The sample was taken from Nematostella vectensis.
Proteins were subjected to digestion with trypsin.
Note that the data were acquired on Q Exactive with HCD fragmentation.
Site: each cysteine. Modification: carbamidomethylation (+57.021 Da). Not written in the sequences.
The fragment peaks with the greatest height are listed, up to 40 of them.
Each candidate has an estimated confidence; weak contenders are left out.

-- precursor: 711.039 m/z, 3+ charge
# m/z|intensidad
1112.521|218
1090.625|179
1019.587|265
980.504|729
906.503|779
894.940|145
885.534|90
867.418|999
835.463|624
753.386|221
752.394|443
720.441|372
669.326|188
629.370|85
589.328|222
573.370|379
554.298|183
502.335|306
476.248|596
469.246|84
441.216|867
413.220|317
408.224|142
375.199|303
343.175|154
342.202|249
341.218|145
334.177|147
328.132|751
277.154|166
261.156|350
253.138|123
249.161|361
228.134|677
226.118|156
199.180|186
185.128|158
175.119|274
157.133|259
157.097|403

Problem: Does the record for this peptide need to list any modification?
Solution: Negative.

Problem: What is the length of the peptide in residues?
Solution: 19 residues.

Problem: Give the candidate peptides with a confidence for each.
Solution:
#1 YLGYLSSEQALADFATLIR, probability 99%

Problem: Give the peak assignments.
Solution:
- y1, 175.119
- a2, 249.161
- b2, 277.154
- b3, 334.177
- y4, 502.335
- y5, 573.370
- y6, 720.441
- y14-H2O++, 752.394
- y7, 835.463
- y8, 906.503
- y9, 1019.587
- y10, 1090.625
- b10, 1112.521

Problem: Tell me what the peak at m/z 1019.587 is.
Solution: The signal at m/z 1019.587 corresponds to y9, namely the last 9 residues (LADFATLIR), charge 1+.